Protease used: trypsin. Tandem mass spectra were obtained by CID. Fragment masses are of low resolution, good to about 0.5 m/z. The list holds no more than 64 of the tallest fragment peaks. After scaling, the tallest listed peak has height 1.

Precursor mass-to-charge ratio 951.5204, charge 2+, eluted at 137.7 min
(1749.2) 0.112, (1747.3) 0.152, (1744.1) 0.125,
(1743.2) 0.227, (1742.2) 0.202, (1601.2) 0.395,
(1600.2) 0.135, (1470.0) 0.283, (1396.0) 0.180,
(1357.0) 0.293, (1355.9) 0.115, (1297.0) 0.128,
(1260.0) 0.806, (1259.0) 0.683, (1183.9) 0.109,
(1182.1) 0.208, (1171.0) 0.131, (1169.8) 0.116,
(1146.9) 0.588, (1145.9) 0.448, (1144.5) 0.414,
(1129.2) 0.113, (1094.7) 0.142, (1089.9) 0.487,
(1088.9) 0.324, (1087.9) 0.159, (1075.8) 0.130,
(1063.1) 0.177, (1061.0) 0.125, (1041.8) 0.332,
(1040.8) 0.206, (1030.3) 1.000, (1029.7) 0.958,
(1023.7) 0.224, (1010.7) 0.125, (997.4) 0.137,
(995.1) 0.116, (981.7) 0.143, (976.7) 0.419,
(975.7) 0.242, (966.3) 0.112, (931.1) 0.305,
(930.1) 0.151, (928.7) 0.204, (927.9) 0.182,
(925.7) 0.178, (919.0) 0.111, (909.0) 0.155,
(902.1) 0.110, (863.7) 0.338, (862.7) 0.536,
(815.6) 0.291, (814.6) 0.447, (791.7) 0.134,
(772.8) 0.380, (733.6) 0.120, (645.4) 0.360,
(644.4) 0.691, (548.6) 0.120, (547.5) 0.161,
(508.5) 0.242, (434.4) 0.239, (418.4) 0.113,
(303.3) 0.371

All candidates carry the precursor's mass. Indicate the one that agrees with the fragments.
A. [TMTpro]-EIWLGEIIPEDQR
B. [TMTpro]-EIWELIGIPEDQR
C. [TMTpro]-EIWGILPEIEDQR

B

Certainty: very high, 99%
Peak labels: 303.3 is y2, 418.4 is y3, 434.4 is b1, 547.5 is y4 or b2, 644.4 is y5, 645.4 is y5 13C, 733.6 is b3, 814.6 is y7, 815.6 is y7 13C, 862.7 is b4, 863.7 is b4 13C, 975.7 is b5, 1023.7 is y9-NH3, 1040.8 is y9, 1088.9 is b6, 1145.9 is b7, 1169.8 is y10, 1259.0 is b8, 1355.9 is b9 or y11